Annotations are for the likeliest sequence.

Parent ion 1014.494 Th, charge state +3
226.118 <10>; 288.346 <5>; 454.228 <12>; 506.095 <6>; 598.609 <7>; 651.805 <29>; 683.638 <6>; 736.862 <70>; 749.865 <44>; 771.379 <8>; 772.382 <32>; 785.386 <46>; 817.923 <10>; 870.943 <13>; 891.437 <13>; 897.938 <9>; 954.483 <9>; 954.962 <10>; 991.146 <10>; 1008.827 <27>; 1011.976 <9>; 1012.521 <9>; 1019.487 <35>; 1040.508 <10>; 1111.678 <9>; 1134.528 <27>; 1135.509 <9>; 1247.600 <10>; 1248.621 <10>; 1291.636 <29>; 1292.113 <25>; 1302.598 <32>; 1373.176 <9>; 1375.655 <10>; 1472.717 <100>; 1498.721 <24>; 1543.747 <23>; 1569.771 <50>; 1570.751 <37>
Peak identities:
y9+	891.437
y11+	1019.487
y12+	1134.528
y13+	1247.600
y15+	1375.655
y16+	1472.717
y16++	736.862
y17+	1543.747
y17++	772.382
y21++	1012.521
y26++	1291.636
y27++	1373.176
b11+	1302.598
b11++	651.805
b13+	1498.721
b13++	749.865
b14+	1569.771
b14++	785.386
b17++	897.938
b18++	954.483
b20++	1040.508
prec-NH3+++	1008.827
PQ internal	226.118
PGALD internal	454.228
Sequences that fit:
- APQYGNC(cam)LNRQPVAPGALDGAC(cam)GAGIQASK, very likely
Modified residues: carbamidomethylation on C7 and carbamidomethylation on C22
Elemental formula: C127H205N41O42S2
Theoretical neutral mass: 3040.4607 Da
Cleavages seen: 12 of 29
From protein: Transcriptional activator GLI3 (GLI3, P10071)
Position in protein: 1251-1280
Organism: Homo sapiens
Measured neutral mass: 3040.460 Da
Order not shown by the fragments: A1-Q3, G5-N9, R10-Q11, P12-V13, G16-A17, C22-K30

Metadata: Source species: Homo sapiens. The sample: strain: U2OS; treatment: hydroxyurea; time: 2 h; extract: His10-SUMO-2 conjugate purification (denaturing). Proteolysis was carried out with trypsin. The spectra were recorded with HCD fragmentation.